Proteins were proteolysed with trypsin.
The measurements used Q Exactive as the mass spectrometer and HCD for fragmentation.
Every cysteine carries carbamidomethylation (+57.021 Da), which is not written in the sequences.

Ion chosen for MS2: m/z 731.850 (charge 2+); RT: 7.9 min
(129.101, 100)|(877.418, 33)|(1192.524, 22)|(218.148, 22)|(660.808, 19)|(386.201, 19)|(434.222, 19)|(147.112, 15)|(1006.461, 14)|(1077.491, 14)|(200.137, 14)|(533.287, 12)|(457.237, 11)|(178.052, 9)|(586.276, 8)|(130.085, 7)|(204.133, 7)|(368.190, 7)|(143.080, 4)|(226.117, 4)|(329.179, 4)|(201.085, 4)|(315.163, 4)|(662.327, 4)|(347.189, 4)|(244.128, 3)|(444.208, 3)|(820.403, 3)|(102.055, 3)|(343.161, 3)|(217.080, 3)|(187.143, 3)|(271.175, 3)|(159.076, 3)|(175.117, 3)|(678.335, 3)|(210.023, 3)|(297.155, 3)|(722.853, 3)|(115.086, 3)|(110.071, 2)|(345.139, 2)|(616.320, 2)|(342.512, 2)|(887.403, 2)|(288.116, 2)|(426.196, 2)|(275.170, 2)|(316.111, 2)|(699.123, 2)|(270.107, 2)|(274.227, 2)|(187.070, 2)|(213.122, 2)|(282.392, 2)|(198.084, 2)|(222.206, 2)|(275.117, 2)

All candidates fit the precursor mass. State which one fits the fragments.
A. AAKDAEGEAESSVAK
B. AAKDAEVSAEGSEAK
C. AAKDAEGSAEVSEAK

AAKDAEGSAEVSEAK (C).

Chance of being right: 99%
Fragment matches: 129.101 y(1)-H2O | 877.418 y(9) | 1192.524 y(12) | 218.148 y(2) | 660.808 y(13)^2 | 386.201 b(4) | 434.222 y(4) | 147.112 y(1) | 1006.461 y(10) | 1077.491 y(11) | 200.137 y(2)-H2O | 533.287 y(5) | 457.237 b(5) | 586.276 b(6) | 130.085 y(1)-NH3 | 368.190 b(4)-H2O | 143.080 b(2) | 329.179 y(3)-H2O | 201.085 int. AE | 315.163 int. AKD | 662.327 y(6) | 347.189 y(3) | 244.128 int. KD | 444.208 int. KDAE | 820.403 y(8) | 102.055 E immonium | 217.080 int. SE | 271.175 b(3) | 159.076 int. SA | 722.853 precursor-H2O^2 | 115.086 a(2) | 345.139 int. AEGS | 288.116 int. SAE | 316.111 int. DAE | 270.107 int. SAE-H2O | 187.070 int. DA